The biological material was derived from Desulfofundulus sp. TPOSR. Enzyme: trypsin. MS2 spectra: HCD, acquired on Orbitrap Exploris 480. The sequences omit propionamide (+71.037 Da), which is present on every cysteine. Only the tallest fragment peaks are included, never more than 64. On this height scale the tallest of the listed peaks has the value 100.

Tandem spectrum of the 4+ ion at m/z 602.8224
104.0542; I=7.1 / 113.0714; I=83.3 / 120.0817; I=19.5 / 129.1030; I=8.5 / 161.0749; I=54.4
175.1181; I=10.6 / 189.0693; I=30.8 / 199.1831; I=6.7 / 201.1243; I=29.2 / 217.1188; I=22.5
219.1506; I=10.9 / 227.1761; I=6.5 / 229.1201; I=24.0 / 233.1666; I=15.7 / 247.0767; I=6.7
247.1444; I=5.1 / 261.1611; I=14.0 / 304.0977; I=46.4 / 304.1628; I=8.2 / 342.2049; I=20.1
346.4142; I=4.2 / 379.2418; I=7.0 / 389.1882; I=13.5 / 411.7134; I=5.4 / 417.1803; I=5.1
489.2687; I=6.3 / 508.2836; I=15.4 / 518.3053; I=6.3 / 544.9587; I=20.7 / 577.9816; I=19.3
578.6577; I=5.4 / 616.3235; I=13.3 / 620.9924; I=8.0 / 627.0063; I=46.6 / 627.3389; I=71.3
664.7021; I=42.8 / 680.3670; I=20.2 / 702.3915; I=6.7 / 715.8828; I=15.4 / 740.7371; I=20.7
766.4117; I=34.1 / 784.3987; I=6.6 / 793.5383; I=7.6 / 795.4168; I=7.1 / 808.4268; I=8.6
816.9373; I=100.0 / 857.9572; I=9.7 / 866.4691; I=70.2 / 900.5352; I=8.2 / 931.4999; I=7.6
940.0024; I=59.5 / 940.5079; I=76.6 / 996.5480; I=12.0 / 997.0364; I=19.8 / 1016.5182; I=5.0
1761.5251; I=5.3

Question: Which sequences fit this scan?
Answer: GMDIIFVTTAKTDEEARELLR
Reliability: 99%

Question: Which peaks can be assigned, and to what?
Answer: 104.0542 Imm-M, 120.0817 Imm-F, 161.0749 a2, 175.1181 y1, 189.0693 b2, 199.1831 int. II-CO, 201.1243 int. VT, 219.1506 int. FV-CO, 227.1761 int. II, 229.1201 int. DI, 233.1666 int. IF-CO, 247.0767 int. MD, 247.1444 int. FV, 261.1611 int. IF, 304.0977 b3, 342.2049 int. DII, 379.2418 y6²⁺, 389.1882 a4, 417.1803 b4, 508.2836 y8²⁺, 544.9587 y14³⁺, 577.9816 y15³⁺, 616.3235 y10²⁺, 627.0063 y16³⁺, 627.3389 y16³⁺ M+1, 664.7021 y17³⁺, 680.3670 y11²⁺, 702.3915 y18³⁺, 715.8828 y12²⁺, 740.7371 y19³⁺, 766.4117 y13²⁺, 808.4268 y14-NH3²⁺, 816.9373 y14²⁺, 857.9572 y15-NH3²⁺, 866.4691 y15²⁺, 931.4999 y16-NH3²⁺, 940.0024 y16²⁺, 940.5079 y16²⁺ M+1, 996.5480 y17²⁺

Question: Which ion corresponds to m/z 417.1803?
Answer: mz=417.1803; ion=b4; description=the first 4 residues (GMDI), charge 1+